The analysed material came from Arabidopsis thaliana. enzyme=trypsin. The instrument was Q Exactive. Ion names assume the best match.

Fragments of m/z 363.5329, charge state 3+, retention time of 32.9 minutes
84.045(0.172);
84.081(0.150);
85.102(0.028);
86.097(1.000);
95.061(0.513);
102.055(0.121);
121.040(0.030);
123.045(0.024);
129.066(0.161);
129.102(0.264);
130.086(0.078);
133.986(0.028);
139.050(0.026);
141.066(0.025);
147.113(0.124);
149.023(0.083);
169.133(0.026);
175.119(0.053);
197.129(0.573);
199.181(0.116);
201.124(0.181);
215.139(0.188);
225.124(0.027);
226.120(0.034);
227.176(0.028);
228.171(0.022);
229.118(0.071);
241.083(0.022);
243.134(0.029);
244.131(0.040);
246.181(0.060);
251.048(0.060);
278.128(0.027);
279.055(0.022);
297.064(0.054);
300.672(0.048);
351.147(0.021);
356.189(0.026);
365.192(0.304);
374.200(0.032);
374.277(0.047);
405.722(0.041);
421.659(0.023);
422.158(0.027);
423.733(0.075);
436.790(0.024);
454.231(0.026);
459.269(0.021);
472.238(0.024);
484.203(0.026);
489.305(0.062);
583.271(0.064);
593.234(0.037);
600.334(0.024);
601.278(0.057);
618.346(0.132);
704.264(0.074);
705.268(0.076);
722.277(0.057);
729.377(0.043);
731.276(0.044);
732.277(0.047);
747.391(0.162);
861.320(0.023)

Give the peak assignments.
147.11: y1 +K; 246.18: y2 +V; 374.28: y3 +K; 489.31: y4 +D; 618.35: y5 +E; 747.39: y6 +E; 374.20: y6²⁺; 423.73: y7²⁺ +V; 243.13: b2 +EI; 129.10: y1-H2O; 130.09: y1-NH3; 228.17: y2-H2O; 600.33: y5-H2O; 300.67: y5-H2O²⁺; 729.38: y6-H2O; 365.19: y6-H2O²⁺; 225.12: b2-H2O; 102.06: a1; 215.14: a2; 201.12: int. VE-CO; 229.12: int. VE; 244.13: int. DK; 472.24: int. EDKV; 84.05: E-H2O immonium; 84.08: K-NH3 immonium; 86.10: L/I immonium

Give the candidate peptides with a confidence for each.
* EIVEEDKVK	99%